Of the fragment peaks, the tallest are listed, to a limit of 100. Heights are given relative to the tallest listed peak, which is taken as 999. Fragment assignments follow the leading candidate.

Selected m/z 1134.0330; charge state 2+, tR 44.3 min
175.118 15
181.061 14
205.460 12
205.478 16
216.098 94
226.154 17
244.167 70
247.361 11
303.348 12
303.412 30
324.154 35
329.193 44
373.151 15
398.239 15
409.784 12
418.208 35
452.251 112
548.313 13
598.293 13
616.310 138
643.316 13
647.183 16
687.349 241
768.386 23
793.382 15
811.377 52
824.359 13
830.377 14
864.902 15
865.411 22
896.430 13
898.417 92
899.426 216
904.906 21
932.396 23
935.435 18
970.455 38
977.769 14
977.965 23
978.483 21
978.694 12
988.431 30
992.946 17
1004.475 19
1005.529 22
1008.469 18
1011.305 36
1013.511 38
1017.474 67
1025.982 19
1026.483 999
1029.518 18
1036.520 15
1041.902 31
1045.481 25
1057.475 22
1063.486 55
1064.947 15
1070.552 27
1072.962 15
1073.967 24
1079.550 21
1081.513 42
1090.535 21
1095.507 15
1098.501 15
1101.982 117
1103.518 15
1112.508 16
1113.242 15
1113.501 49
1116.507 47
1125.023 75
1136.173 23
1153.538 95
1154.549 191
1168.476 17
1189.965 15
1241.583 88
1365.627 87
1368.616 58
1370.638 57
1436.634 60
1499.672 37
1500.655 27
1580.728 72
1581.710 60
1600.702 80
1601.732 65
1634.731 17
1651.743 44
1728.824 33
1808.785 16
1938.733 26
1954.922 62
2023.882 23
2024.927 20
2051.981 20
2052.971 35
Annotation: 216.098: b2 | 226.154: y2-18 | 244.167: y2 | 324.154: int(PPE) | 373.151: int(PTC(pam)) | 418.208: y3 | 452.251: int(PPEK) | 598.293: y5-18 | 616.310: y5 | 687.349: y6 | 768.386: b7 | 864.902: y16(2+) | 865.411: y16(2+) M+1 | 899.426: y8 | 970.455: y9 | 977.965: y18(2+) | 1008.469: b9-18 | 1017.474: y19-18(2+) | 1026.483: b9 | 1081.513: y20-18(2+) | 1095.507: b10-18 | 1113.501: b10 | 1125.023: precursor-18(2+) | 1154.549: y11 | 1241.583: y12 | 1368.616: b13 | 1370.638: y13 | 1499.672: y14 | 1580.728: b15 | 1600.702: y15 | 1634.731: b16-17 | 1651.743: b16 | 1728.824: y16 | 1954.922: y18 | 2023.882: b19 | 2051.981: y19 | 2052.971: y19 M+1
Sequence: SQPPEKTEESPSAPDAPTC(pam)PK (0.90)
Mods: propionamide on C19
Formula: C95H151N25O37S
Taxon: Homo sapiens
Order not shown by the fragments: S1-Q2, P4-E5, P11-S12, P14-D15, P17-T18, P20-K21

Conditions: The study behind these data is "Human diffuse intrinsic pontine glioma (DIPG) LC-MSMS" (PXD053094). Origin (species): Homo sapiens. Sample details: material: anti-Flag immunoprecipitate from whole-cell lysate; extract: Flag affinity pull-down, SDS-PAGE gel bands. The sample was digested using trypsin. Fragmentation was carried out by HCD, with Q Exactive HF as the instrument.